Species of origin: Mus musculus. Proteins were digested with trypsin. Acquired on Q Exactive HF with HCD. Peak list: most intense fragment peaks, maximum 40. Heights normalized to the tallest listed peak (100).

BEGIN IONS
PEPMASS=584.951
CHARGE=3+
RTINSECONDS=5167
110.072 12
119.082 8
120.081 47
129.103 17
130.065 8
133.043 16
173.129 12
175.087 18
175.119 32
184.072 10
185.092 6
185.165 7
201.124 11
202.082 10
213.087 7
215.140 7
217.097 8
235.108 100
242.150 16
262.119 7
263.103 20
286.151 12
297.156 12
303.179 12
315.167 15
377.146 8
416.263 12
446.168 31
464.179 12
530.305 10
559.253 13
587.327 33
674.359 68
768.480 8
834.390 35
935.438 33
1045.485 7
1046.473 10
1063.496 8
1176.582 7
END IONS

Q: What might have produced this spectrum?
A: {"DFNSIIQTC[Carbamidomethyl]SGNIQR": "confident, 99%"}

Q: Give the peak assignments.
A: 120.081 F immonium, 133.043 C(cam) immonium, 173.129 int SI-CO, 175.119 y_1, 184.072 int NS-H2O, 201.124 int SI, 202.082 int NS, 235.108 a_2, 242.150 int IQ, 262.119 int FN, 263.103 b_2, 286.151 y_2-NH3, 297.156 int NSI-H2O, 303.179 y_2, 315.167 int NSI, 377.146 b_3, 416.263 y_3, 446.168 b_4-H2O, 464.179 b_4, 530.305 y_4, 559.253 b_5-H2O, 587.327 y_5, 674.359 y_6, 834.390 y_7, 935.438 y_8, 1045.485 y_9-H2O, 1046.473 y_9-NH3, 1063.496 y_9, 1176.582 y_10

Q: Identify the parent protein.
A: Syntaxin-12 (Stx12, Q9ER00), residues 21 to 35.

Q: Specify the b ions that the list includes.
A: b2, b3 and b4.

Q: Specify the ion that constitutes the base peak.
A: For m/z 235.108, the assignment is a_2: the first 2 residues (DF), charge 1+, minus CO.

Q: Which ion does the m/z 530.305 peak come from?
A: m/z 530.305: y_4, the last 4 residues (NIQR), charge 1+.